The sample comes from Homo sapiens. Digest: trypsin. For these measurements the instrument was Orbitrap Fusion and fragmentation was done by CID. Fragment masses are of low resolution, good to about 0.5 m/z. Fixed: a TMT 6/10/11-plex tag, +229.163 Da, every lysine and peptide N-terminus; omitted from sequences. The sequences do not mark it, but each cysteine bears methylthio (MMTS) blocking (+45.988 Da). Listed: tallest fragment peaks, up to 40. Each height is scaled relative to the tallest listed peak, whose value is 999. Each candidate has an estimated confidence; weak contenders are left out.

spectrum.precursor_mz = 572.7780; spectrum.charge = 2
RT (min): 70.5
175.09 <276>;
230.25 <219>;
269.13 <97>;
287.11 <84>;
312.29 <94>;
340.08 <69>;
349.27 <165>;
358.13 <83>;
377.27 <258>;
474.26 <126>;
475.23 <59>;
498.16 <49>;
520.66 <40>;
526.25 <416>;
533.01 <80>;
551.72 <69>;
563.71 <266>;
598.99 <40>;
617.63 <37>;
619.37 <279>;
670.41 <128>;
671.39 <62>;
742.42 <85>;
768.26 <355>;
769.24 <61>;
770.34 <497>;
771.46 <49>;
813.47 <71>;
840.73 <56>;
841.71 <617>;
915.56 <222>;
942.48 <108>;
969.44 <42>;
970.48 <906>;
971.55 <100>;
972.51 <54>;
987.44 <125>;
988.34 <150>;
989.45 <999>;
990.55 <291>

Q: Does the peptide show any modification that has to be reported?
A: None.

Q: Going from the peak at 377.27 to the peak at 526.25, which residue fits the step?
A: With a residue mass of 149.00, cysteine (C) with methylthio (MMTS) blocking matches the gap of 148.98.

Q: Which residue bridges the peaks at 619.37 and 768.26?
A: The residue mass of cysteine (C) with methylthio (MMTS) blocking is 149.00, which matches the gap of 148.89.

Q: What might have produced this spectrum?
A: {"FCPFAER": 0.99}

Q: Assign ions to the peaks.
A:
175.09,y(1)
619.37,y(5)
768.26,y(6)
377.27,b(1)
526.25,b(2)
770.34,b(4)
970.48,b(6)
287.11,y(2)-17
358.13,y(3)-17
349.27,a(1)
498.16,a(2)
742.42,a(4)
813.47,a(5)
942.48,a(6)
563.71,p-18^2+
769.24,y(6) 13C
771.46,b(4) 13C
971.55,b(6) 13C

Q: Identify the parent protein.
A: Glutathione S-transferase omega-1 (GSTO1, P78417), residues 31 to 37.